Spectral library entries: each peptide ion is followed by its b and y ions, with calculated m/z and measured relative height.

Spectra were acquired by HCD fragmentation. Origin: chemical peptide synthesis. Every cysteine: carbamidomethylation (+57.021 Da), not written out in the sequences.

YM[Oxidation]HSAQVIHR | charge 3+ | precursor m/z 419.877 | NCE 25
425.262 / 1.00 <y3>
474.262 / 0.87 <y8(2+)>
312.178 / 0.63 <y2>
524.330 / 0.56 <y4>
734.293 / 0.32 <b6>
175.119 / 0.23 <y1>
547.780 / 0.22 <y9(2+)>
367.650 / 0.20 <b6(2+)>
213.135 / 0.19 <y3(2+)>
833.361 / 0.17 <b7>
652.389 / 0.14 <y5>
311.106 / 0.12 <b2>
606.234 / 0.11 <b5>
810.458 / 0.11 <y7>
405.733 / 0.10 <y7(2+)>
723.426 / 0.09 <y6>
262.669 / 0.08 <y4(2+)>
417.184 / 0.07 <b7(2+)>
156.593 / 0.06 <y2(2+)>
448.165 / 0.06 <b3>
326.698 / 0.05 <y5(2+)>
535.197 / 0.05 <b4>
303.621 / 0.04 <b5(2+)>
268.102 / 0.02 <b4(2+)>
362.217 / 0.02 <y6(2+)>
946.445 / 0.02 <b8>

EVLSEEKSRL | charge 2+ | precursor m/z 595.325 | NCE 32
761.415 / 1.00 <y6>
632.373 / 0.54 <y5>
503.330 / 0.27 <y4>
375.235 / 0.16 <y3>
529.777 / 0.13 <b9(2+)>
848.447 / 0.11 <y7>
429.234 / 0.08 <b4>
229.118 / 0.07 <b2>
381.211 / 0.07 <y6(2+)>
481.269 / 0.07 <y8(2+)>
961.531 / 0.06 <y8>
424.727 / 0.05 <y7(2+)>
132.102 / 0.04 <y1>
288.203 / 0.04 <y2>
342.202 / 0.03 <b3>
558.277 / 0.03 <b5>

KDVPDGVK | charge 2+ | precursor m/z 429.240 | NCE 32
515.282 / 1.00 <y5>
729.378 / 0.87 <y7>
303.203 / 0.62 <y3>
147.113 / 0.57 <y1>
614.351 / 0.48 <y6>
612.299 / 0.13 <b6>
244.129 / 0.10 <b2>
343.198 / 0.10 <b3>
555.277 / 0.09 <b5>
711.367 / 0.09 <b7>

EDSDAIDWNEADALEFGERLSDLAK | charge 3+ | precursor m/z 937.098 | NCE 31
1090.019 / 1.00 <y19(2+)>
1032.505 / 0.58 <y18(2+)>
939.466 / 0.52 <y17(2+)>
518.173 / 0.49 <b5>
331.234 / 0.46 <y3>
1135.611 / 0.31 <y10>
724.891 / 0.30 <y13(2+)>
1264.653 / 0.30 <y11>
147.113 / 0.29 <y1>
1146.561 / 0.29 <y20(2+)>
218.150 / 0.26 <y2>
817.923 / 0.25 <y15(2+)>
882.444 / 0.25 <y16(2+)>
245.077 / 0.24 <b2>
1448.774 / 0.23 <y13>
988.542 / 0.18 <y9>
447.136 / 0.17 <b4>
1377.737 / 0.16 <y12>
1563.801 / 0.16 <y14>
782.404 / 0.13 <y14(2+)>
1634.838 / 0.12 <y15>
533.293 / 0.11 <y5>
1182.079 / 0.11 <y21(2+)>
802.478 / 0.08 <y7>
332.109 / 0.07 <b3>
446.261 / 0.06 <y4>
631.257 / 0.06 <b6>
646.377 / 0.06 <y6>
568.309 / 0.05 <y10(2+)>
632.830 / 0.04 <y11(2+)>

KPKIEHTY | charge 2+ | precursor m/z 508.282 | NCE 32
887.462 / 1.00 <y7>
417.745 / 0.84 <b7(2+)>
283.129 / 0.77 <y2>
790.409 / 0.55 <y6>
733.436 / 0.53 <b6>
226.155 / 0.50 <b2>
367.221 / 0.48 <b6(2+)>
444.235 / 0.44 <y7(2+)>
182.081 / 0.30 <y1>
662.314 / 0.27 <y5>

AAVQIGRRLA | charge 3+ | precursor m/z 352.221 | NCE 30
456.791 / 1.00 <y8(2+)>
492.309 / 0.68 <y9(2+)>
407.256 / 0.34 <y7(2+)>
143.081 / 0.08 <b2>
343.227 / 0.06 <y6(2+)>
286.685 / 0.02 <y5(2+)>
359.240 / 0.02 <y3>

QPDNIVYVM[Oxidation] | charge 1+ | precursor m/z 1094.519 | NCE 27
667.341 / 1.00 <b6>
568.273 / 0.62 <b5>
830.404 / 0.62 <b7>
428.185 / 0.54 <y3>
929.473 / 0.46 <b8>
265.122 / 0.33 <y2>
527.253 / 0.33 <y4>
166.053 / 0.29 <y1>
455.188 / 0.25 <b4>
640.337 / 0.08 <y5>
966.460 / 0.08 <y8>

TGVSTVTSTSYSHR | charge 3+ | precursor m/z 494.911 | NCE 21
613.294 / 1.00 <y11(2+)>
662.828 / 0.36 <y12(2+)>
691.339 / 0.25 <y13(2+)>
159.076 / 0.16 <b2>
569.778 / 0.15 <y10(2+)>
258.145 / 0.14 <b3>
469.720 / 0.08 <y8(2+)>
519.254 / 0.08 <y9(2+)>
649.305 / 0.05 <y5>
837.385 / 0.04 <y7>
938.433 / 0.04 <y8>
345.177 / 0.03 <b4>
399.210 / 0.03 <y3>
562.273 / 0.03 <y4>
750.353 / 0.03 <y6>
419.196 / 0.02 <y7(2+)>
175.119 / 0.01 <y1>